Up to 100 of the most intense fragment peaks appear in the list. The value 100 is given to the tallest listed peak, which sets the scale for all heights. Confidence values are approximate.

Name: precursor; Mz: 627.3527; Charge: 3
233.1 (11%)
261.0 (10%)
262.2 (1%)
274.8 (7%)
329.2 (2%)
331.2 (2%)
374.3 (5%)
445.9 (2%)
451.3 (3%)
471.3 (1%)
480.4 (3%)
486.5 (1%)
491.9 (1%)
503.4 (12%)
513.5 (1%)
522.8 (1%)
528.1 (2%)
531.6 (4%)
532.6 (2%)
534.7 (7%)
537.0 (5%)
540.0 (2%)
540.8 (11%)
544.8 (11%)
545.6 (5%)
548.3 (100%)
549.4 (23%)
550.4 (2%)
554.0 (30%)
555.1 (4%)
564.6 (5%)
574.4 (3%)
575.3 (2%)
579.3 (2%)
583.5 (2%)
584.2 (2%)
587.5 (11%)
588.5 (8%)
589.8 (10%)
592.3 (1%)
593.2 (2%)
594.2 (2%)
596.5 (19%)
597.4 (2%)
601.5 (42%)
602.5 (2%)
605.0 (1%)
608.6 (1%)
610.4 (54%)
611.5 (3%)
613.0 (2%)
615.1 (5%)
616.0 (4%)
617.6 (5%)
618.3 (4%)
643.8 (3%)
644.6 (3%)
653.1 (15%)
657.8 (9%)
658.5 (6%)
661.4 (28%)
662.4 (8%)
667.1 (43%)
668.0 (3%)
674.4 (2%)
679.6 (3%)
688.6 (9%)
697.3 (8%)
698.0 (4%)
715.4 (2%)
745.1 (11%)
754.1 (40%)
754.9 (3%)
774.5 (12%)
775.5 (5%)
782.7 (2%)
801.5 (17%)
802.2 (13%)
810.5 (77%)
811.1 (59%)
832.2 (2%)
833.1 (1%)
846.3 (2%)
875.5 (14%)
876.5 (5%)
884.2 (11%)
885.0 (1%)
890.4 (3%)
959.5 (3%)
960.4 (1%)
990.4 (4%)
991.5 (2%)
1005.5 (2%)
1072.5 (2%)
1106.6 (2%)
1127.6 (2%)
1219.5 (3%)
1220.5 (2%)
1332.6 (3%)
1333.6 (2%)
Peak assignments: y4 at 548.3 | y13(2+) at 810.5 | b10(2+) at 610.4 | b11(2+) at 667.1 | b10-18(2+) at 601.5 | y12(2+) at 754.1 | b9(2+) at 554.0 | y5 at 661.4 | y4 13C at 549.4 | y13-18(2+) at 801.5 | y7 at 875.5 | y6 at 774.5 | b8(2+) at 503.4 | b9-18(2+) at 544.8 | a2 at 233.1 | y14(2+) at 884.2 | y13(3+) at 540.8 | y14(3+) at 589.8 | b2 at 261.0 | y11-18(2+) at 688.6 | b11-18(2+) at 657.8 | y11(2+) at 697.3 | y5 13C at 662.4 | y4(2+) at 274.8 | y7 13C at 876.5 | b3 at 374.3 | y6 13C at 775.5 | y8 at 990.4 | b10 at 1219.5 | b11 at 1332.6 | b7 at 890.4 | y3 at 451.3 | y9 at 1127.6 | y8 13C at 991.5 | b11 13C at 1333.6 | b8 at 1005.5 | b10 13C at 1220.5
Best candidate: LFLLEHHDTIIPYLR, 99%
Modifications: none
Chemical formula: C90H138N22O22
Intensity explained: 70%
Bonds covered: 11 of 14
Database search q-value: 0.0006
From protein: Lipoxygenase (KIW84_045830, A0A9D4XK01)
Location: 460-474
Neutral mass: 1879.036 Da
Order taken from the database: E5-H6, Y13-R15

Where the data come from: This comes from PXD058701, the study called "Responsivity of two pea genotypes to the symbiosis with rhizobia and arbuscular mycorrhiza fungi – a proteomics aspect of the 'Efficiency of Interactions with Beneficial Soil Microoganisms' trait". The analysed material came from Lathyrus oleraceus. Peptides were generated by digestion with trypsin. Data were collected with CID fragmentation on LTQ Orbitrap. Expect fragment mass errors of up to 0.5 m/z.